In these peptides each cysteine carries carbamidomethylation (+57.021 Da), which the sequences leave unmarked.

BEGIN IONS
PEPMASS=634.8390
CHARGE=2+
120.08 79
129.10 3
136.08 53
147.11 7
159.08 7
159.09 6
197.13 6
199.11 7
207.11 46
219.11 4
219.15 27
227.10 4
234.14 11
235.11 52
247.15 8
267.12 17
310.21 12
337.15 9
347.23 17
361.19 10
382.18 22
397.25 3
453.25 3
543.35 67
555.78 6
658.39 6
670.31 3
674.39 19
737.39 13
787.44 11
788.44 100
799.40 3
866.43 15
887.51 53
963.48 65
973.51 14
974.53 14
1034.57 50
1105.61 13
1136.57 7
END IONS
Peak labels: 147.11: y1 +K; 234.14: y2 +S; 347.23: y3 +L; 543.35: y5 +PV; 674.39: y6 +M; 788.44: y7 +N; 887.51: y8 +V; 1034.57: y9 +F; 1105.61: y10 +A; 235.11: b2 +YA; 382.18: b3 +F; 129.10: y1-H2O; 207.11: a2; 197.13: PV internal; 219.11: AF internal; 219.15: FV-CO internal; 247.15: FV internal; 310.21: PVL internal; 361.19: FVN internal; 120.08: immonium F; 136.08: immonium Y
Sequences that fit:
#1 YAFVNMPVLSK [very strong]
Molecular formula: C60H93N13O15S; Calculated mass: 1267.6635 Da; Error: -0.0 ppm; Explained intensity: 75%; Bond coverage: 9 of 10; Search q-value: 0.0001; Protein: Tetratricopeptide repeat protein 37 (LOC113507019, A0A7E5WZQ4); Location: 693-703; Precursor neutral mass: 1267.663 Da

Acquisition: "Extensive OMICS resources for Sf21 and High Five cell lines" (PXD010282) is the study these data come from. Organisms in this study: Spodoptera frugiperda and Trichoplusia ni. Sample conditions: strain: High Five; material: cells; extract: tryptic peptides, high pH reversed-phase prefractionated; method: MaxQuant Andromeda peak list, HCD FTMS. The digestion used trypsin. Peaks come from MaxQuant's processed lists, in which most multiply charged fragments are given as 1+.